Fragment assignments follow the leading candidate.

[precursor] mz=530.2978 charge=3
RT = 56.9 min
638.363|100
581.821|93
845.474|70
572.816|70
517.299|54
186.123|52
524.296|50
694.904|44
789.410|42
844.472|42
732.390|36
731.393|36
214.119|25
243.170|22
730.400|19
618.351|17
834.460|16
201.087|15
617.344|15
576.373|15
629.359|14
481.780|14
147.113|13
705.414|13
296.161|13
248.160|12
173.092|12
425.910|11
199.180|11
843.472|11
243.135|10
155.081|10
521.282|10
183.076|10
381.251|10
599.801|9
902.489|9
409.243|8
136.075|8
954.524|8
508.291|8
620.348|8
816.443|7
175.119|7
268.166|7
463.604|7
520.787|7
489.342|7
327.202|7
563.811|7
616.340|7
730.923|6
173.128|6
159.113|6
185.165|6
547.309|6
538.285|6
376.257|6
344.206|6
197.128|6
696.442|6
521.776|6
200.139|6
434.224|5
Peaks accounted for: y1 (147.113) | y2 (248.160) | y3 (376.257) | y4 (489.342) | y5 (576.373) | y6 (705.414) | y7 (834.460) | y8^2+ (481.780) | y9^2+ (517.299) | y10^2+ (581.821) | y11^2+ (638.363) | y11^3+ (425.910) | y12^2+ (694.904) | y12^3+ (463.604) | b2 (201.087) | y6-18^2+ (344.206) | y7-18 (816.443) | y9-18^2+ (508.291) | y10-18^2+ (572.816) | y11-18^2+ (629.359) | b2-18 (183.076) | b3-18 (296.161) | b4-18 (409.243) | b5-18 (538.285) | b8-17^2+ (434.224) | a2 (173.092) | precursor-18^3+ (524.296) | int. AK (200.139) | int. LE (243.135)
Interpretation: EALLEAKEESLKTK [very high, 99%]
Elemental formula: C69H121N17O25
Monoisotopic mass: 1587.8720 Da
Cleavages seen: 12 of 13
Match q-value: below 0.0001
Residues whose order the peaks leave open: E1-A2

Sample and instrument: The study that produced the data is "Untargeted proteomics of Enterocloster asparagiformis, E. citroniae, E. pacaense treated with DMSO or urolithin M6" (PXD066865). Experimental condition: material: cell lysate; treatment: vehicle (DMSO); time: 4 h. Digestion enzyme: trypsin. Analysis was carried out on Orbitrap Fusion.